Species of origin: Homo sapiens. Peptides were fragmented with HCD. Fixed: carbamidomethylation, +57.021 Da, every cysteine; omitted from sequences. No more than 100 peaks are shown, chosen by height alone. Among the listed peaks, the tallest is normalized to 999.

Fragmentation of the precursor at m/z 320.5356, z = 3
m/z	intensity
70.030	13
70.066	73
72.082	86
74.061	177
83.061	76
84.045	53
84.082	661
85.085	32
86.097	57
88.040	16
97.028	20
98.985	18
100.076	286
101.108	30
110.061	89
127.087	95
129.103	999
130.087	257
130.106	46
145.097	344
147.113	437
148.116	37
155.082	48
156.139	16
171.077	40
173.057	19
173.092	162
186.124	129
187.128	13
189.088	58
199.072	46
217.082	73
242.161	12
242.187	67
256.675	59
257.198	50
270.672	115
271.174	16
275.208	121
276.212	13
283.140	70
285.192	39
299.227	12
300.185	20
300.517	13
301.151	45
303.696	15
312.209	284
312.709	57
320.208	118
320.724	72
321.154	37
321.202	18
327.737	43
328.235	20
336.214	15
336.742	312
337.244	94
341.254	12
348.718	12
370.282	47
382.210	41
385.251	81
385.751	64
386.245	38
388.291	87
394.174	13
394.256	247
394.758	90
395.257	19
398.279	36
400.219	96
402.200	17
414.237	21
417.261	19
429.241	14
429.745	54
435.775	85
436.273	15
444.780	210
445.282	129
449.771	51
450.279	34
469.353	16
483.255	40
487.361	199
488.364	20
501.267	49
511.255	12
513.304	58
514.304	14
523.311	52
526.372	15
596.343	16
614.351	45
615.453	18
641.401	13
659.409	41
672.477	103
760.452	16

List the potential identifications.
ATN[+0.9840]GKVLKK
Confidence in the match: very high

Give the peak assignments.
imm V at 72.08 | y1(2+) at 74.06 | imm K-NH3 at 84.08 | imm K-NH3 iso1 at 85.09 | imm L/I at 86.10 | imm K at 101.11 | y1-H2O at 129.10 | y1-NH3 at 130.09 | y1-H2O iso1 at 130.11 | a2 at 145.10 | y1 at 147.11 | y1 iso1 at 148.12 | b2-H2O at 155.08 | b2 at 173.09 | y2-H2O at 257.20 | y2 at 275.21 | y2 iso1 at 276.21 | internal-GKV at 285.19 | internal-N[+0.9840]GK at 301.15 | y6(2+) at 336.74 | y6(2+) iso1 at 337.24 | internal-KVL at 341.25 | y3-H2O at 370.28 | y3 at 388.29 | y7(2+) at 394.26 | y7(2+) iso1 at 394.76 | y7(2+) iso2 at 395.26 | internal-GKVL at 398.28 | internal-N[+0.9840]GKV at 400.22 | internal-TN[+0.9840]GK at 402.20 | y8-H2O(2+) at 435.78 | y8-H2O(2+) iso1 at 436.27 | y8(2+) at 444.78 | y8(2+) iso1 at 445.28 | y4-H2O at 469.35 | y4 at 487.36 | y4 iso1 at 488.36 | y5 at 615.45 | y6 at 672.48

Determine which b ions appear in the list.
b2.

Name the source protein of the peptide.
Interleukin-1 alpha (IL1A, P01583), residues 75 to 83.

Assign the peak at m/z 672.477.
Ion: y6. m/z: 672.477. Corresponds to the last 6 residues (GKVLKK), charge 1+.